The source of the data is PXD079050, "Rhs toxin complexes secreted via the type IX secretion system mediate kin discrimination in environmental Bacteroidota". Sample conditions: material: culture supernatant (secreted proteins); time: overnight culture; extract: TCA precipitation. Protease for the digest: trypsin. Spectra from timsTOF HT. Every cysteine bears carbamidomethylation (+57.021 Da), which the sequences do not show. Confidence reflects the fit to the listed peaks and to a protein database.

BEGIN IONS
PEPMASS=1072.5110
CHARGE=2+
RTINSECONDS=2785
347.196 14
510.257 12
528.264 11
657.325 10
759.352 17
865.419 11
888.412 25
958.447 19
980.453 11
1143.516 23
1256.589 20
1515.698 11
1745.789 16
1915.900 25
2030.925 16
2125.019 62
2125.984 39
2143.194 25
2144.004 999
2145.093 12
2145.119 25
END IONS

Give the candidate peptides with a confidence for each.
IDGIETMQIYDHAFYAEK (confident)

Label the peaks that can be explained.
347.196 [y3], 510.257 [y4], 528.264 [b5], 657.325 [y5], 865.419 [y7], 888.412 [b8], 958.447 [y16 2+], 980.453 [y8], 1143.516 [y9], 1256.589 [y10], 1515.698 [y12], 1745.789 [y14], 1915.900 [y16], 2030.925 [y17], 2144.004 [precursor]

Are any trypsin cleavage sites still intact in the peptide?
Count: 0.

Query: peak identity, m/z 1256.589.
The peak at m/z 1256.589 belongs to y10, i.e. the last 10 residues (IYDHAFYAEK), charge 1+.

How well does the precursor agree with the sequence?
The mass error is +6.6 ppm, as the calculated m/z is 1072.5039.

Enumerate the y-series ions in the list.
y3, y4, y5, y7, y8, y9, y10, y12, y14, y16 and y17.